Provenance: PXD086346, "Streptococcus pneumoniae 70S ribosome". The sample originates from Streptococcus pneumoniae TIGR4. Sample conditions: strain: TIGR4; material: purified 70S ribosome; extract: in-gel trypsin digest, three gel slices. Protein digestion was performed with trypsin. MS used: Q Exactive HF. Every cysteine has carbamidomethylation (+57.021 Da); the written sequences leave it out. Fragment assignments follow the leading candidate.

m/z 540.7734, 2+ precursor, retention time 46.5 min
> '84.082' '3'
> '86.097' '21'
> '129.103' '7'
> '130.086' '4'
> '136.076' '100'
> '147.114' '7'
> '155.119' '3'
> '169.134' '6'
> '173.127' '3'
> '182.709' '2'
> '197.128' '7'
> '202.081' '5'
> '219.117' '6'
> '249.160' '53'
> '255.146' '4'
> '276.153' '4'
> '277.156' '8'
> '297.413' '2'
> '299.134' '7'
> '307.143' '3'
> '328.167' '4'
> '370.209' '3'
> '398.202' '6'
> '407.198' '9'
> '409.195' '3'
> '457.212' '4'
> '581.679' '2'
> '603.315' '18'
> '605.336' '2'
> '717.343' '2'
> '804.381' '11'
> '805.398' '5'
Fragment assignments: [(147.114, "y(1) +K"), (276.153, "y(2) +E"), (407.198, "y(3) +M"), (603.315, "y(5) +PV"), (277.156, "b(2) +YL"), (805.398, "b(7)"), (129.103, "y(1)-18"), (130.086, "y(1)-17"), (249.160, "a(2)"), (169.134, "int. PV-28"), (197.128, "int. PV"), (202.081, "int. SN"), (457.212, "int. PVME"), (84.082, "immonium K-17"), (86.097, "immonium L/I"), (136.076, "immonium Y")]
Interpretation: YLSNPVMEK, 0.99
Formula: C48H77N11O15S
Calculated monoisotopic mass: 1079.5321 Da
Mass error: +0.1 ppm
Explained intensity: 80%
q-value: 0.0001
Source protein: DEAD-box ATP-dependent RNA helicase CshB (cshB, A0A0H2UPE7)
Position in protein: 198-206
Protein's organism: Streptococcus pneumoniae
Observed mass: 1079.532 Da